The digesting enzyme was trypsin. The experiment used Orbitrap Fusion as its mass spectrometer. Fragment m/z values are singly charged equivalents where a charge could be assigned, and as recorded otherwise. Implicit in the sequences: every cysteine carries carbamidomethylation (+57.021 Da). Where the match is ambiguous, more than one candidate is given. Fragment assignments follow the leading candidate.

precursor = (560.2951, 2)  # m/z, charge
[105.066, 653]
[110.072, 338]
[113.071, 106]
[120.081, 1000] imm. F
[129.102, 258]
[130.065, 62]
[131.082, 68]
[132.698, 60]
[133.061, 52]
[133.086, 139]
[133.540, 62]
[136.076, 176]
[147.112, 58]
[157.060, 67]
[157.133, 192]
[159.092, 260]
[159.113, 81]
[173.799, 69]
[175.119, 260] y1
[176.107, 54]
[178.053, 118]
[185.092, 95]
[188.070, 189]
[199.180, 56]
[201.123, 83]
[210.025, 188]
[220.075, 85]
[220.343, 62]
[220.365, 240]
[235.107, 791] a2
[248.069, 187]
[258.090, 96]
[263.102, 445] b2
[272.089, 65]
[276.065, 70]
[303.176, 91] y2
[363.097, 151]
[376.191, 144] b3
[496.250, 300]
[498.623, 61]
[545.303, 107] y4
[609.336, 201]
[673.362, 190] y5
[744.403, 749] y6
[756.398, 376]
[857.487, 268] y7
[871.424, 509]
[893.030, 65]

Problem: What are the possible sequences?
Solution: DFIAQLEQR
Assignment confidence: near certain
Other possibilities: -

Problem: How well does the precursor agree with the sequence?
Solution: Theory gives m/z 560.2933; the error is then +3.2 ppm.

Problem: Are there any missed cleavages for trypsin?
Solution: None were missed.

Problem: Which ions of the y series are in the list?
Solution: y1, y2, y4, y5, y6 and y7.